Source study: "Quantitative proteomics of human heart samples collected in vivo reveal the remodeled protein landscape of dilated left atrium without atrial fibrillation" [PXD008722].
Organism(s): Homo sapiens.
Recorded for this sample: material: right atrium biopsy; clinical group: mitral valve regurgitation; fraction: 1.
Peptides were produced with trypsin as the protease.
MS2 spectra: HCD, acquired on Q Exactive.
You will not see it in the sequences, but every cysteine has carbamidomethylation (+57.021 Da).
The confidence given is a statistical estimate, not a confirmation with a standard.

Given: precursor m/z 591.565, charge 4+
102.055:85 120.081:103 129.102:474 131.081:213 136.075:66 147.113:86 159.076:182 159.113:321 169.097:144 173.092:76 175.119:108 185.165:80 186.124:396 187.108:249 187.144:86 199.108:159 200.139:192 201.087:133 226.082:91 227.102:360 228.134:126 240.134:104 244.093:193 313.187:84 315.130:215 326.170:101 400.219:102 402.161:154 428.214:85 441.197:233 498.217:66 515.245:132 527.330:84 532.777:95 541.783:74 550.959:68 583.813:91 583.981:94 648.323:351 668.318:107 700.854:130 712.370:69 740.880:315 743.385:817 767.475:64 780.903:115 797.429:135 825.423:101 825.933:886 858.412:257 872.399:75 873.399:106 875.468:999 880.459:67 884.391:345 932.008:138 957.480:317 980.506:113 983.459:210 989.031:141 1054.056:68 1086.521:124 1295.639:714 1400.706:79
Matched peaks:
* 875.468 = y16(2+)
* 825.933 = y15(2+)
* 1295.639 = y11
* 186.124 = int GK
* 648.323 = y11(2+)
* 884.391 = y7
* 159.113 = a2
* 740.880 = y13(2+)
* 187.108 = b2
* 315.130 = int AEN
* 131.081 = int SA-28
* 983.459 = y8
* 244.093 = int EN
* 200.139 = int NI-28
* 159.076 = int SA
* 402.161 = int SAEN
* 169.097 = b2-18
* 989.031 = y18(2+)
* 932.008 = y17(2+)
* 797.429 = y14(2+)
* 201.087 = int AE
* 228.134 = int NI
* 175.119 = y1
* 668.318 = y5
* 240.134 = b3-18
* 583.981 = y16(3+)
* 226.082 = int EN-18
* 102.055 = Imm-E
* 428.214 = int AENI
* 313.187 = int KPS
* 173.092 = int AE-28
* 712.370 = y12(2+)
* 550.959 = y15(3+)
* 136.075 = Imm-Y
Potential peptides:
1) VSAENIVGIGKPSKVSECYVAR | 0.99
Backbone bonds with an ion: 13 of 21; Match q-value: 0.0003; Protein: Titin (TTN, Q8WZ42); Measured neutral mass: 2362.231 Da; Order taken from the database: V1-S2, A3-E4, P12-K14, S16-E17, C18-A21